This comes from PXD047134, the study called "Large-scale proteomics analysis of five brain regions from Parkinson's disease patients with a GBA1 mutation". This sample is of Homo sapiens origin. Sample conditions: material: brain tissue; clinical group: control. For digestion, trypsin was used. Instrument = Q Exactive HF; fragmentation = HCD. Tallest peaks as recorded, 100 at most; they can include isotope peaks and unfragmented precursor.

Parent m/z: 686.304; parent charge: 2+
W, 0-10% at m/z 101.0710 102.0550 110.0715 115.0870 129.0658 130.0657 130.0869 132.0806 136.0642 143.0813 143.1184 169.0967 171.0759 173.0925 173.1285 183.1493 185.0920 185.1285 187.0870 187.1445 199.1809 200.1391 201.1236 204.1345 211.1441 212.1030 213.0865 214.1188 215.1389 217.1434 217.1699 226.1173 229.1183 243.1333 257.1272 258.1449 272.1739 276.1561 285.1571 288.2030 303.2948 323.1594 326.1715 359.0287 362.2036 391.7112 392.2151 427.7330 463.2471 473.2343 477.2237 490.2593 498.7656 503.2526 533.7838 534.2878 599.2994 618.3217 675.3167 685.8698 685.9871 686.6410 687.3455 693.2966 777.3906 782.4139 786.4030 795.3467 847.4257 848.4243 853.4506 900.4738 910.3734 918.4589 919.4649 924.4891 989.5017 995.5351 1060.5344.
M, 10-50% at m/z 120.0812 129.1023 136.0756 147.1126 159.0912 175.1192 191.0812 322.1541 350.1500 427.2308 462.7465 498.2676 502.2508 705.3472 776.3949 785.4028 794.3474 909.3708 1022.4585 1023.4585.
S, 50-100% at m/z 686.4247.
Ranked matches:
* YWLDTSEAC[Carbamidomethyl]AR 0.99
Matched intensity: 28%
Bond coverage: 6 of 10
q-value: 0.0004
From protein: Nuclear receptor-binding protein 2 (NRBP2, Q9NSY0)
Protein positions: 108-118
Protein's organism: Homo sapiens
Order taken from the database: Y1-W2, S6-E7, A8-A10
Ions assigned:
mz,ion
175.1192,y(1)
477.2237,y(4)
693.2966,y(6)
794.3474,y(7)
909.3708,y(8)
1022.4585,y(9)
350.1500,b(2)
322.1541,a(2)
102.0550,E immonium
136.0756,Y immonium
159.0912,W immonium
323.1594,a(2) isotope
795.3467,y(7) isotope
910.3734,y(8) isotope
1023.4585,y(9) isotope